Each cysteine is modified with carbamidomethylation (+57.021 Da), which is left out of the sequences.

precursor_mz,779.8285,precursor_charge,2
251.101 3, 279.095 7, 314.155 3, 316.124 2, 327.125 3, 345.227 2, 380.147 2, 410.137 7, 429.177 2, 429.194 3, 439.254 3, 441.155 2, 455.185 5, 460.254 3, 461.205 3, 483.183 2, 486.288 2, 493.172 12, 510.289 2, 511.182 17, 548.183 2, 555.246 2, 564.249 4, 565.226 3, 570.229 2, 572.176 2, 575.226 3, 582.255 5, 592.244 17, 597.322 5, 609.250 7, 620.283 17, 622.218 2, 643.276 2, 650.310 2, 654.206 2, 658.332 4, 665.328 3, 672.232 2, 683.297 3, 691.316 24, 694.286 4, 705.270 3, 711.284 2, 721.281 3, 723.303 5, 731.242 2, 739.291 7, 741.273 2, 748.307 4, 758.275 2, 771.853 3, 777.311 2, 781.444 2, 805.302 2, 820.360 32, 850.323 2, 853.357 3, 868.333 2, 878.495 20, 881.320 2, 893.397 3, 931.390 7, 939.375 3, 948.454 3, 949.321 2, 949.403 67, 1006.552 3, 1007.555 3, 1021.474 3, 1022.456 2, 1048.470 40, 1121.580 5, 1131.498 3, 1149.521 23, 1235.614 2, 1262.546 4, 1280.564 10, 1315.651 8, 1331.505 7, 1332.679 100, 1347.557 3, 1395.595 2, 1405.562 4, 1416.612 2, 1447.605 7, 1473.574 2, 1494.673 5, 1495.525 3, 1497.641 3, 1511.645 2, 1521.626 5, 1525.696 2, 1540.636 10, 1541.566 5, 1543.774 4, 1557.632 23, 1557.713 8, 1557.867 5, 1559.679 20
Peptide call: YDMTVEEACDLGR (99%)
Formula: C63H99N17O25S2; Precursor mass error: -1.0 ppm; Explained intensity: 45%; Backbone bonds with an ion: 10 of 12; Measured neutral mass: 1557.642 Da; Residues the ladder does not order: L11-R13
Fragment annotation: 251.101 is a2, 279.095 is b2, 345.227 is y3, 410.137 is b3, 429.194 is int. VEEA, 460.254 is y4, 461.205 is int. MTVE, 493.172 is b4-H2O, 511.182 is b4, 592.244 is b5-H2O, 620.283 is y5, 691.316 is y6, 721.281 is b6-H2O, 739.291 is b6, 820.360 is y7, 850.323 is b7-H2O, 868.333 is b7, 931.390 is y8-H2O, 939.375 is b8, 949.403 is y8, 1048.470 is y9, 1131.498 is y10-H2O, 1149.521 is y10, 1262.546 is y11-H2O, 1280.564 is y11, 1395.595 is y12

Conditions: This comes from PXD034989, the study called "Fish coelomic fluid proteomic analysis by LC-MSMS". The peptides result from digestion with trypsin. Note that the instrument was timsTOF Pro.